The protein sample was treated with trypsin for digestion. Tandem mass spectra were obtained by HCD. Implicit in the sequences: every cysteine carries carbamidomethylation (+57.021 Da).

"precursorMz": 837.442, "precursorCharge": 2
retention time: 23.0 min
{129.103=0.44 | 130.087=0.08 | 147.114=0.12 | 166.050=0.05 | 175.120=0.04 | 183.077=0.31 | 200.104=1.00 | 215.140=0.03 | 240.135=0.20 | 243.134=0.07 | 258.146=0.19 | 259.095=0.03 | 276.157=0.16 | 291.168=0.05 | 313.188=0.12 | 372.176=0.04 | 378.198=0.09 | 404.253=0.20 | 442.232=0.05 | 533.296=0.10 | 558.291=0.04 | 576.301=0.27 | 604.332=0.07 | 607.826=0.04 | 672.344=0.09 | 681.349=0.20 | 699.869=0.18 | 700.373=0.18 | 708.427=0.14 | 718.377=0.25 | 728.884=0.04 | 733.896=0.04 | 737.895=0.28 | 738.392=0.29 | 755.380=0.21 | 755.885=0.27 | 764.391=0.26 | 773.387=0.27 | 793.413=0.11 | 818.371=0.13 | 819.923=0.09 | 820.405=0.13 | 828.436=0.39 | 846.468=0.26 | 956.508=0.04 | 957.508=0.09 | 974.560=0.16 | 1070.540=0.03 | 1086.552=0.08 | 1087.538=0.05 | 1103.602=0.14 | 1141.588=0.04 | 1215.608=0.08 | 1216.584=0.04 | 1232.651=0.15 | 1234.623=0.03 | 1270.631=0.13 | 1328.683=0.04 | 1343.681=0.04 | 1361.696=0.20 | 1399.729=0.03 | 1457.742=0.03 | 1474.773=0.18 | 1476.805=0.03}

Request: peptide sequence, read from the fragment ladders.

The precursor ion at m/z 837.442 carries charge 2+, so its neutral mass is 1672.869 Da.

y ladder, read from the C-terminal end, beginning with water plus a proton (19.018):
y1 147.114: +128.096 = K
y2 276.157: +129.043 = E
y3 404.253: +128.096 = K
y4 533.296: +129.043 = E
y5 604.332: +71.036 = A
y6 718.377: +114.045 = N
y7 846.468: +128.091 = K
y8 974.560: +128.092 = K
y9 1103.602: +129.042 = E
y10 1232.651: +129.049 = E
y11 1361.696: +129.045 = E
y12 1474.773: +113.077 = L/I
Last y ion to whole peptide (MH+): 199.10 = a gap, perhaps A + Q

b series, N-terminal end first, starting from the mass of a proton (1.007):
b2 200.104: +199.097 = a gap, perhaps A + Q
b3 313.188: +113.084 = L/I
b4 442.232: +129.044 = E
b 956.508: +514.276 = a gap that this step does not resolve
b 1070.540: +114.032 = N
b 1141.588: +71.048 = A
b 1270.631: +129.043 = E
From the last b ion to the whole peptide (MH+ - H2O): 385.24 = a gap that this step does not resolve

These singly charged ions give only part of the sequence: [199.097 Da]LEEEKKNAEKEK. Mass does not tell L from I, so L stands for either.

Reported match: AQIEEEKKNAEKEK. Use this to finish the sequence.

The gap of 199.097 is AQ, calculated 199.096.
Calculated mass 1672.863 Da; observed 1672.869 Da.

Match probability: 0.99
Explained peaks: 129.103: y1-H2O | 130.087: y1-NH3 | 147.114: y1 | 183.077: b2-NH3 | 200.104: b2 | 215.140: int. IE-CO | 243.134: int. IE | 258.146: y2-H2O | 259.095: int. EE | 276.157: y2 | 313.188: b3 | 372.176: int. IEE | 404.253: y3 | 442.232: b4 | 533.296: y4 | 604.332: y5 | 607.826: y10-H2O^2 | 672.344: y11-H2O^2 | 681.349: y11^2 | 699.869: b12^2 | 700.373: y6-H2O | 718.377: y6 | 728.884: y12-H2O^2 | 737.895: y12^2 | 738.392: y12^2 iso1 | 755.380: b13-H2O^2 | 755.885: b13-NH3^2 | 764.391: b13^2 | 793.413: y13-NH3^2 | 828.436: prec-H2O^2 | 846.468: y7 | 956.508: b8 | 974.560: y8 | 1070.540: b9 | 1103.602: y9 | 1141.588: b10 | 1232.651: y10 | 1270.631: b11 | 1343.681: y11-H2O | 1361.696: y11 | 1457.742: y12-NH3 | 1474.773: y12